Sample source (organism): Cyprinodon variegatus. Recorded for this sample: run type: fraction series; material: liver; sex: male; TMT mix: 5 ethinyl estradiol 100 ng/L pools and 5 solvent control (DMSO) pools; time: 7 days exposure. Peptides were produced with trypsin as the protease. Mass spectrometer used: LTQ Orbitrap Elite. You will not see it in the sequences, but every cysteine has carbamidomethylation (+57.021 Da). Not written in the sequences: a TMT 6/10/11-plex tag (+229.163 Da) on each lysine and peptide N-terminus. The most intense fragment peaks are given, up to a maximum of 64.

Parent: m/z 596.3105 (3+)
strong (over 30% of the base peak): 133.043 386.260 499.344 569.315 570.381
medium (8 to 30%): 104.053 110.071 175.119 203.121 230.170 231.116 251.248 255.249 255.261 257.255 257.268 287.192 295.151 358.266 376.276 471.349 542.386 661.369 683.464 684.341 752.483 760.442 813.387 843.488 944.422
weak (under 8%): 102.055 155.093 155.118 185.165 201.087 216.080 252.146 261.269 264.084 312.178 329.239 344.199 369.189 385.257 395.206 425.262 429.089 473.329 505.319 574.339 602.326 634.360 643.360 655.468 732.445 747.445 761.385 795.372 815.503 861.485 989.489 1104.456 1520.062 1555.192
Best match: GVIALCMEDGSIHR, very high
Mods: only the fixed ones | Molecular formula: C72[13C]4H128N21[15N]O23S2 | Theoretical neutral mass: 1785.9069 Da | Mass error: +1.6 ppm | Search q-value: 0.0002 | From protein: Succinate dehydrogenase [ubiquinone] flavoprotein subunit, mitochondrial (A0A3Q2DQ87) | Precursor neutral mass: 1785.910 Da
Identified fragments:
ion	m/z
Imm-E	102.055
Imm-M	104.053
Imm-H	110.071
Imm-C(cam)	133.043
y1	175.119
tag ion	230.170
b1	287.192
y2-NH3	295.151
y2	312.178
a2	358.266
b2	386.260
GSIH internal	395.206
y3	425.262
a3	471.349
b3	499.344
a4	542.386
y5	569.315
b4	570.381
a5	655.468
b5	683.464
y6	684.341
y7-H2O	795.372
y7	813.387
a6	815.503
b6	843.488
y8	944.422
y9	1104.456